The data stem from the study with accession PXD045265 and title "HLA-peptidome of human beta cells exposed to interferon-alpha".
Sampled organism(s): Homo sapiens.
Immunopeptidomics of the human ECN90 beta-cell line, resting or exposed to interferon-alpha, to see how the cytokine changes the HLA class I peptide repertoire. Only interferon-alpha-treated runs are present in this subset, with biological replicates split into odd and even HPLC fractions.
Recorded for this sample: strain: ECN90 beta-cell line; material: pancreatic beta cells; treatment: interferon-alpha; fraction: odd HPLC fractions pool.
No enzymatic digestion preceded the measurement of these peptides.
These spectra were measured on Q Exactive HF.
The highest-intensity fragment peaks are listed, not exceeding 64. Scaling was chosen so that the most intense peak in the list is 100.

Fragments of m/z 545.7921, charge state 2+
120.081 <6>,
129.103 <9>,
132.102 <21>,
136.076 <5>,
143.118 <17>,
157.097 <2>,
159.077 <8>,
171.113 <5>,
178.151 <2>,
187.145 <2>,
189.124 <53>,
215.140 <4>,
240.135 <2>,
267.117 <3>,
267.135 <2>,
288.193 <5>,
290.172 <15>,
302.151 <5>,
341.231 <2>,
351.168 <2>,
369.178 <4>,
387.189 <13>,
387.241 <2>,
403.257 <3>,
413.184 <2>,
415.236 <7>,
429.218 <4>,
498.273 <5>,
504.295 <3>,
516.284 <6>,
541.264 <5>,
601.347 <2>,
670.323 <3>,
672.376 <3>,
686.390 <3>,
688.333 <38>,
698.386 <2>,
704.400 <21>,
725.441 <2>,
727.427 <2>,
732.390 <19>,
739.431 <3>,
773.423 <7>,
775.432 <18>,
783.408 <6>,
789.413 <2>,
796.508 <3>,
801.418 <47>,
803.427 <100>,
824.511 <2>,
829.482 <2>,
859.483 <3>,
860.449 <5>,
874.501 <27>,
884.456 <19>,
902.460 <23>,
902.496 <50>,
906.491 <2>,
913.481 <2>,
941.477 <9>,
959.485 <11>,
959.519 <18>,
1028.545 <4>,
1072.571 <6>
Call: KEEPGFLTGL, probability 99%
PTMs: none | Molecular formula: C50H79N11O16 | Monoisotopic mass: 1089.5706 Da | Explained intensity: 50% | Backbone bonds with an ion: 6 of 9 | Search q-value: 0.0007 | Taxon: Homo sapiens | Observed mass: 1089.570 Da
Peak labels:
189.12  y2
801.42  b7
688.33  b6
902.46  b8
704.40  y7
132.10  y1
884.46  b8-H2O
290.17  y3
387.19  b3
959.49  b9
941.48  b9-H2O
159.08  int. TG
773.42  a7
415.24  int. PGFL
783.41  b7-H2O
516.28  int. PGFLT
120.08  imm F
541.26  b5
171.11  y2-H2O
302.15  int. PGF
215.14  int. LT
369.18  b3-H2O
686.39  y7-H2O
403.26  y4
670.32  b6-H2O
240.14  b2-H2O
187.15  int. LT-CO